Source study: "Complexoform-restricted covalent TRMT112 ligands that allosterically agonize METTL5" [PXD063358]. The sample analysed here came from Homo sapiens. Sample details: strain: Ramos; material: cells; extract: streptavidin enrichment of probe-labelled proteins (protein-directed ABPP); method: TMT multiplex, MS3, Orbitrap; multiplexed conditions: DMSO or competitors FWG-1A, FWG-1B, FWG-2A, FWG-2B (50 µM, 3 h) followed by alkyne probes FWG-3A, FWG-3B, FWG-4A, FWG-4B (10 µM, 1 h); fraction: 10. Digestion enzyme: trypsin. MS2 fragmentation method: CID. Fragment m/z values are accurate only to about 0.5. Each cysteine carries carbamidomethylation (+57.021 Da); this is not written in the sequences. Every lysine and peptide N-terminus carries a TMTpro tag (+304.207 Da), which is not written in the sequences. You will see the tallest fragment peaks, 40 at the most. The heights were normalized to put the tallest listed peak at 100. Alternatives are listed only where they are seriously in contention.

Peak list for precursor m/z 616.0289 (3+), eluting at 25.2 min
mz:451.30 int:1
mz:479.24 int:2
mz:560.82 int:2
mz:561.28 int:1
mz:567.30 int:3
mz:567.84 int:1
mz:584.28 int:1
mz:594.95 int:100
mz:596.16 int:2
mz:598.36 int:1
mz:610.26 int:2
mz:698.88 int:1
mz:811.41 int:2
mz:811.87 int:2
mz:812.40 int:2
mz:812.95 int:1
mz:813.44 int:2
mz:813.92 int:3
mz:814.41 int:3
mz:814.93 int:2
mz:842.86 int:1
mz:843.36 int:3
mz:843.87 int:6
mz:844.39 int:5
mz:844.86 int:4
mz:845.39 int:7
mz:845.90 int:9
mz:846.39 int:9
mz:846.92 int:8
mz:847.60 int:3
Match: KGYYQM[+15.9949]K (confidence 90%)
Modified residues: oxidation on M6 | Chemical formula: C66[13C]21H139N13[15N]6O21S | Theoretical neutral mass: 1845.0640 Da | Error: +0.5 ppm | Explained intensity: 0% | Bond coverage: 0 of 6 | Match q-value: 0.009 | Measured neutral mass: 1845.065 Da
Marked peaks: no ion series assigned